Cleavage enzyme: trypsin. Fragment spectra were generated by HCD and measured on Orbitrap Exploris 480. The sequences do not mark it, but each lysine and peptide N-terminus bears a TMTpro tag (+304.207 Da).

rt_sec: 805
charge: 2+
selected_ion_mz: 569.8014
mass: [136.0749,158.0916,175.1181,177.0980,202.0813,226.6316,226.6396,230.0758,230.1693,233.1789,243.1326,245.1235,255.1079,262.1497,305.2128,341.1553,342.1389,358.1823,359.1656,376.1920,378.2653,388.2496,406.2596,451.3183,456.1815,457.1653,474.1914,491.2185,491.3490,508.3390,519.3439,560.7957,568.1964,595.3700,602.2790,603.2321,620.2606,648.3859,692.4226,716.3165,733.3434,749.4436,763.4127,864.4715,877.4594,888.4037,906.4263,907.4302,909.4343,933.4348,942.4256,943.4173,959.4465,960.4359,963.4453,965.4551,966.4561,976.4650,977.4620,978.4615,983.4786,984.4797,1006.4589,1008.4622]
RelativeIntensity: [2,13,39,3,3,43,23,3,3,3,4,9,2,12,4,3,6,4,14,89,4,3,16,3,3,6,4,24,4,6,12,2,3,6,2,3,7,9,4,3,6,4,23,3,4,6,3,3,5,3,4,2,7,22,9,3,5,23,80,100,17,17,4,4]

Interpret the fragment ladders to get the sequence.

With m/z 569.8014 and charge 2+, the precursor has a neutral mass of 1137.588 Da.

y series, reading in from the C-terminus, initial value water plus a proton (19.018):
y1 175.1181: +156.1003 = R
y2 262.1497: +87.0316 = S
y3 376.1920: +114.0423 = N
y4 491.2185: +115.0265 = D
y5 620.2606: +129.0421 = E
y6 733.3434: +113.0828 = L/I
End of the y ladder to MH+: 405.25 = T with the terminal +304.21

Reading the b ions from the N-terminus, with a proton (1.007) as the start:
b1 406.2596: +405.2523 = T with the terminal +304.21
b2 519.3439: +113.0843 = L/I
b3 648.3859: +129.0420 = E
b4 763.4127: +115.0268 = D
b5 877.4594: +114.0467 = N
What is left from the last b ion to MH+ less water: 243.13 = a gap that could be R + S

Matched peptide: TIEDNSR. Calculated mass: 1137.595 Da. The steps do not tell L from I, so the letters chosen there are not shown by the ladders.

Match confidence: very strong
Ions assigned: y(3) at 376.1920, y(1) at 175.1181, y(4) at 491.2185, b(4) at 763.4127, b(1) at 406.2596, y(3)-NH3 at 359.1656, y(1)-NH3 at 158.0916, y(2) at 262.1497, b(2) at 519.3439, y(2)-NH3 at 245.1235, b(3) at 648.3859, y(5) at 620.2606, y(6) at 733.3434, y(4)-NH3 at 474.1914, a(1) at 378.2653, b(5) at 877.4594, tag ion at 305.2128, a(2) at 491.3490, y(3)-H2O at 358.1823, y(5)-NH3 at 603.2321, y(6)-NH3 at 716.3165, p-H2O++ at 560.7957